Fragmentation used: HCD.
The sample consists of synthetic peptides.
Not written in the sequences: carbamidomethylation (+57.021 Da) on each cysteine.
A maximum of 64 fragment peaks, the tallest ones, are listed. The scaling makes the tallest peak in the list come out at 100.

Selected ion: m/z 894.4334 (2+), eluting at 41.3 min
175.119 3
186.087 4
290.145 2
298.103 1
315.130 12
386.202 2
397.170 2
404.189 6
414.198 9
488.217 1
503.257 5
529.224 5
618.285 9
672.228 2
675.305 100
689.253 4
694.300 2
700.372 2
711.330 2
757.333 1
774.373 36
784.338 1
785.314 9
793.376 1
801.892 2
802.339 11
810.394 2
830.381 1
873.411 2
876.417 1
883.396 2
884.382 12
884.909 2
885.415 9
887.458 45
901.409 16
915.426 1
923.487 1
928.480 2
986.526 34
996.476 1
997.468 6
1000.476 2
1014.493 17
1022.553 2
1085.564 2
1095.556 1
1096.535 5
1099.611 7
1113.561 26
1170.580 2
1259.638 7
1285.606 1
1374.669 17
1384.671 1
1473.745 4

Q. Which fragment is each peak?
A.
675.305 y6
887.458 y8
774.373 y7
986.526 y9
1113.561 b10
1014.493 b9
1374.669 y12
901.409 b8
884.382 b8-NH3
315.130 b3
802.339 b7
618.285 y5
785.314 b7-NH3
414.198 b4
1259.638 y11
1099.611 y10
997.468 b9-NH3
404.189 y3
503.257 y4
529.224 b5
1096.535 b10-NH3
689.253 b6
1473.745 y13
186.087 b2
175.119 y1
1170.580 b11
801.892 y14²⁺
873.411 a8
397.170 b4-NH3
1085.564 a10
672.228 b6-NH3
386.202 a4
883.396 b8-H2O
290.145 y2
298.103 b3-NH3
793.376 y14-NH3²⁺
488.217 internal VDCI
1095.556 b10-H2O
996.476 b9-H2O
1384.671 b13
1285.606 b12

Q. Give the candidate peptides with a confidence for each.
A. ANEVDCIVLVGDVNDR
ID confidence: 99%